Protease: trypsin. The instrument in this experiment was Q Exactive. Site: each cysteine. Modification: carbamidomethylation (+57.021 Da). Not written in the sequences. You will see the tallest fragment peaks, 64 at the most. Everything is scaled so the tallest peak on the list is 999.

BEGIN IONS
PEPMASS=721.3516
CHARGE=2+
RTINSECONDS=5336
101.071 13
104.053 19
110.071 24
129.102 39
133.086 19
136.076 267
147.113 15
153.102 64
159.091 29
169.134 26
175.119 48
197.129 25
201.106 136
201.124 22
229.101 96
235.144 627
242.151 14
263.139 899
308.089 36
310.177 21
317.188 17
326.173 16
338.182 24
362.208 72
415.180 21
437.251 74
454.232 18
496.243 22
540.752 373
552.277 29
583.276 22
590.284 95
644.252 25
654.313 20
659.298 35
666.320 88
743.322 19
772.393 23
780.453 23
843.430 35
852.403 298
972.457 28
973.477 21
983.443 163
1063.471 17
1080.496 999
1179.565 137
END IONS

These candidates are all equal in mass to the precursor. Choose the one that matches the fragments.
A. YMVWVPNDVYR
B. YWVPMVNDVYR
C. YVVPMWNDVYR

C
Matched fragment ions of the b and y series: 5 for A, 5 for B and 13 for C.

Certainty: very strong
Ions assigned: {"175.119": "y1", "338.182": "y2", "437.251": "y3", "552.277": "y4", "666.320": "y5", "852.403": "y6", "983.443": "y7", "1080.496": "y8", "540.752": "y8++", "1179.565": "y9", "590.284": "y9++", "263.139": "b2", "362.208": "b3", "1063.471": "y8-NH3", "235.144": "a2", "169.134": "int VP-CO", "197.129": "int VP", "201.106": "int PM-CO", "229.101": "int PM", "415.180": "int PMW", "644.252": "int PMWND", "743.322": "int PMWNDV", "104.053": "Imm-M", "136.076": "Imm-Y", "159.091": "Imm-W"}